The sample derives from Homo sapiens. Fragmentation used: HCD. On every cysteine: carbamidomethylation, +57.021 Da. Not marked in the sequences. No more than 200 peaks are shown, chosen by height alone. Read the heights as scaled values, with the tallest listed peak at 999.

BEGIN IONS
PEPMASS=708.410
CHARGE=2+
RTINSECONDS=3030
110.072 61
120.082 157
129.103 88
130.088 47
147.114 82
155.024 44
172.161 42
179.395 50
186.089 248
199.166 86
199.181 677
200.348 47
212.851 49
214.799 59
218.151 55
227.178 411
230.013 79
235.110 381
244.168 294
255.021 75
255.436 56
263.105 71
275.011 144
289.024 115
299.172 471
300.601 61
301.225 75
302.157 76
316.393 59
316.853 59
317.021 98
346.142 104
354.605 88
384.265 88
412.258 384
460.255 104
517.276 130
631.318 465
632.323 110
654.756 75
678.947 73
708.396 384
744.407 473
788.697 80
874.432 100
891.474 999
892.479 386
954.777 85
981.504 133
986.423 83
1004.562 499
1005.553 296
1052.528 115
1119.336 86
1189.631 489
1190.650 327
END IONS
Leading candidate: ILGQIFLNGNQAK
ID confidence: 0.99
Share of listed intensity explained: 61% | Cleavages seen: 9 of 12 | Source protein: Melanoma-associated antigen E1 (MAGEE1, Q9HCI5) | Residues the ladder does not order: G3-Q4, N10-Q11
Marked peaks:
immonium F: 120.082
y1-H2O+: 129.103
y1-NH3+: 130.088
y1+: 147.114
internal GQ: 186.089
a2+: 199.181
y2+: 218.151
b2+: 227.178
internal LGQ: 299.172
a4+: 384.265
b4+: 412.258
y4+: 460.255
y5+: 517.276
y6+: 631.318
y6+ 13C: 632.323
y7+: 744.407
y8+: 891.474
y8+ 13C: 892.479
y9+: 1004.562
y11+: 1189.631